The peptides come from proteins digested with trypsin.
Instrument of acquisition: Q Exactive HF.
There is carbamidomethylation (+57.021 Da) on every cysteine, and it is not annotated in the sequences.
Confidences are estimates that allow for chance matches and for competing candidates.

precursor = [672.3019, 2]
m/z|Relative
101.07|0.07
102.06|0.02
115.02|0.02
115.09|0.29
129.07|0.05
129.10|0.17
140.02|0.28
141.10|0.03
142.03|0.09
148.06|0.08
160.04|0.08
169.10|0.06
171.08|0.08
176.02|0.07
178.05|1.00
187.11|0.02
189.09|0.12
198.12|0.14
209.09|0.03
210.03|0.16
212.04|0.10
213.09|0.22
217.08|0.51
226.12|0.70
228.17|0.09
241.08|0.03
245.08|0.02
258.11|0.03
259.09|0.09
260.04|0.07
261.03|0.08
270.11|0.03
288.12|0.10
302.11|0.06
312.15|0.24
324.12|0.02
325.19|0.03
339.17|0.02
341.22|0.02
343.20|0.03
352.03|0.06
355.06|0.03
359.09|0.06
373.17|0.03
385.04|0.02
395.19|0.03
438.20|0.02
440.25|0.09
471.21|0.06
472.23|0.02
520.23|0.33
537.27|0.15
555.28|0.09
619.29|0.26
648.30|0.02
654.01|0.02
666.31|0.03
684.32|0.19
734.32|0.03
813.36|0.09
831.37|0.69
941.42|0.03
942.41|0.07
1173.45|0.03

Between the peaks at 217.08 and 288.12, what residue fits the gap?
It works out to 71.04, which fits alanine (A) (residue mass 71.04).

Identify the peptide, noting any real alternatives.
TDAPQPDVKDEE
Estimated confidence: 0.99
Could also be: none in contention

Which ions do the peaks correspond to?
831.37 y7 | 217.08 b2 | 520.23 y4 | 619.29 y5 | 312.15 int. PDV | 684.32 int. PDVKDE | 537.27 int. PQPDV | 189.09 a2 | 288.12 b3 | 813.36 y7-H2O | 555.28 int. PDVKD | 440.25 int. PDVK | 259.09 y2-H2O | 148.06 y1 | 101.07 imm. Q | 942.41 y8-NH3 | 471.21 y8-H2O++ | 941.42 y8-H2O | 343.20 int. DVK | 734.32 y6 | 373.17 int. KDE | 270.11 b3-H2O | 102.06 imm. E | 438.20 int. PQPD

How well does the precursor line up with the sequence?
Calc. m/z 672.3017, error +0.3 ppm.

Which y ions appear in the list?
y1, y4, y5, y6 and y7.

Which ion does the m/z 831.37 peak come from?
m/z 831.37 is identified as y7, representing the last 7 residues (PDVKDEE), charge 1+.